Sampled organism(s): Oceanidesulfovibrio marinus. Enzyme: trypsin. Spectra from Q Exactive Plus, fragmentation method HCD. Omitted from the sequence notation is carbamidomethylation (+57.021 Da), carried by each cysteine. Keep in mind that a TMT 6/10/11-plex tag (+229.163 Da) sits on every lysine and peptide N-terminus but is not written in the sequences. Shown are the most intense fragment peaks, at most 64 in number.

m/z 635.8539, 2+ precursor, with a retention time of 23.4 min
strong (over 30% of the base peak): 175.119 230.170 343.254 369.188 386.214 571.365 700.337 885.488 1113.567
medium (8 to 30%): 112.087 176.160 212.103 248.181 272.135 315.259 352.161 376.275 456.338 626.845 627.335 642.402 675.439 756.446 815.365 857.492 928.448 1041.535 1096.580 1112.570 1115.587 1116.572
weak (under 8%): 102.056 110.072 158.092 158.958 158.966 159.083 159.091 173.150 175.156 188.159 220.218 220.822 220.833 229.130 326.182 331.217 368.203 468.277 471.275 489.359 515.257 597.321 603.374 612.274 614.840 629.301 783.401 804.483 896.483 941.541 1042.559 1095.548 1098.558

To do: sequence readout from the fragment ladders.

Precursor at m/z 635.8539 and 2+, hence neutral mass 1269.693 Da.

y-ion ladder, read starting at the C-terminus, from H2O plus a proton (19.018):
y1 175.119: +156.101 = R
y3 386.214: +211.095 = perhaps N + P (order unknown)
y4 515.257: +129.043 = E
y5 629.301: +114.044 = N
y6 700.337: +71.036 = A
y7 815.365: +115.028 = D
y8 928.448: +113.083 = L/I
Delta (MH+ - last y): 342.25 = L/I with the terminal +229.16

b fragments, read from the N-terminus, starting with one proton (1.007):
b1 343.254: +342.247 = L/I with the terminal +229.16
b2 456.338: +113.084 = L/I
b3 571.365: +115.027 = D
b4 642.402: +71.037 = A
b5 756.446: +114.044 = N
b6 885.488: +129.042 = E
b8 1096.580: +211.092 = perhaps N + P (order unknown)
MH+ less water exceeds the last b ion by 156.11, corresponding to R

Together the steps give LLDANE[211.092 Da]R, with each open stretch written as its mass. Mass does not tell L from I, so L stands for either.

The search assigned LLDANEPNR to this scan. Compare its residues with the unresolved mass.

211.092 = PN (calculated 211.096)
Total: 1269.688 Da calculated, 1269.693 Da from the precursor.

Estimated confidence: near certain, 99%
Fragment annotation: 175.119: y1, 386.214: y3, 515.257: y4, 629.301: y5, 700.337: y6, 815.365: y7, 928.448: y8, 343.254: b1, 456.338: b2, 571.365: b3, 642.402: b4, 756.446: b5, 885.488: b6, 1096.580: b8, 158.092: y1-NH3, 272.135: y2-NH3, 368.203: y3-H2O, 369.188: y3-NH3, 612.274: y5-NH3, 315.259: a1, 857.492: a6, 626.845: precursor-H2O^2, 627.335: precursor-NH3^2, 212.103: internal-PN, 102.056: imm E, 112.087: imm R-NH3, 230.170: tag ion